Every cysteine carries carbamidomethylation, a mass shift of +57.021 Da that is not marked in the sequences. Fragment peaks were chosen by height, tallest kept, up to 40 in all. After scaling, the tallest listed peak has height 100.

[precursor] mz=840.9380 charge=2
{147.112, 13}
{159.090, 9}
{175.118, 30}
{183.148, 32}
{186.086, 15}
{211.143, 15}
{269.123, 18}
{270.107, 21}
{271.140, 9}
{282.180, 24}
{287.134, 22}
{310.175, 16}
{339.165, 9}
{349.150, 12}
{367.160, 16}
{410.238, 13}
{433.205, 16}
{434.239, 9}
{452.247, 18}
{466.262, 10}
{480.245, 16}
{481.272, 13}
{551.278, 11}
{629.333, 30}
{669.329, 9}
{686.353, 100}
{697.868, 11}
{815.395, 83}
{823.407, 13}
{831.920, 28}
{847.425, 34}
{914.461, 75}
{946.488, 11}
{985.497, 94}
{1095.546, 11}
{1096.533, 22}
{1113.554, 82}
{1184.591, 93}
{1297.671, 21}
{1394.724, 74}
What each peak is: 175.118 (y1 +R), 629.333 (y6), 686.353 (y7 +G), 815.395 (y8 +E), 914.461 (y9 +V), 985.497 (y10 +A), 1113.554 (y11 +Q), 1184.591 (y12 +A), 1297.671 (y13 +L), 1394.724 (y14 +P), 697.868 (y14²⁺), 186.086 (b2 +QG), 287.134 (b3 +T), 669.329 (y7-NH3), 1095.546 (y11-H2O), 1096.533 (y11-NH3), 269.123 (b3-H2O), 270.107 (b3-NH3), 367.160 (b4-NH3), 480.245 (b5-NH3), 551.278 (b6-NH3), 831.920 (precursor-H2O²⁺), 183.148 (int(PL-CO)), 211.143 (int(PL)), 271.140 (int(AQA)), 282.180 (int(PLA)), 410.238 (int(PLAQ)), 481.272 (int(PLAQA))
Suggested sequence: QGTPLAQAVEGPSGNVR
ID confidence: 0.99
Modifications: none
Elemental formula: C70H117N23O25
Monoisotopic mass: 1679.8591 Da
Cleavages seen: 11 of 16
Source protein: Cytochrome b-c1 complex subunit 1, mitochondrial (LOC113917309, A0A6J2CDW2)
Residues: 194-210
Peptide ends: one end was not made by the enzyme
Residues the ladder does not order: Q1-G2, P12-V16

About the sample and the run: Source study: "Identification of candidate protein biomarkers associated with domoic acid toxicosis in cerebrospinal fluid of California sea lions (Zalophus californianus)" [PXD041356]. The specimen is from Zalophus californianus. Conditions of this sample: material: cerebrospinal fluid; setting: stranded animals in rehabilitation, collected post-mortem. Proteolytic enzyme: trypsin. MS/MS acquired on Orbitrap Fusion Lumos.